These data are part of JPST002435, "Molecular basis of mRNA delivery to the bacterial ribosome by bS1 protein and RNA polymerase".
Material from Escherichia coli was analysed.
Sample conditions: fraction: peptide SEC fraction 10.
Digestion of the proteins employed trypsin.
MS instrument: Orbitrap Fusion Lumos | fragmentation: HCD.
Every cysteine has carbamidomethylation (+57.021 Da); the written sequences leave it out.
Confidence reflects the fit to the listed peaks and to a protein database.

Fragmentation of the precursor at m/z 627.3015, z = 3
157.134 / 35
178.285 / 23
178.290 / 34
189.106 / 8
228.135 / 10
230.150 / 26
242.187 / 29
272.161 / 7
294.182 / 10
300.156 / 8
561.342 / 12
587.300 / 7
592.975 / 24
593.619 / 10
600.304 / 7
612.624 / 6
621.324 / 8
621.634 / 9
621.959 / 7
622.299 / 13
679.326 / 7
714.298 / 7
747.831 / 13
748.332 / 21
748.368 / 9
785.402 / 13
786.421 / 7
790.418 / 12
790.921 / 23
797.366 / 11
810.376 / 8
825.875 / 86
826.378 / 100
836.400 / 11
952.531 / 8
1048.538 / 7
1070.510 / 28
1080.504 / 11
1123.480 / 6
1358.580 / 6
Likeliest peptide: TKGVTYCPHCDGPLFK
Confidence in the match: 90%
PTMs: only the fixed ones | Calculated mass: 1878.8757 Da | Error: +3.7 ppm | Matched intensity: 49% | Bonds covered: 8 of 15 | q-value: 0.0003 | Source protein: Alkyl hydroperoxide reductase subunit F (ahpF, P35340) | Protein positions: 339-354 | Observed mass: 1878.883 Da
Peak identities: y14(2+) 13C at 826.378; y14(2+) at 825.875; y9 at 1070.510; b2 at 230.150; y12(2+) 13C at 748.332; y12(2+) at 747.831; y5 at 561.342; y7 at 836.400; y13(2+) at 797.366; y15(3+) at 593.619; y2 at 294.182; b7 at 810.376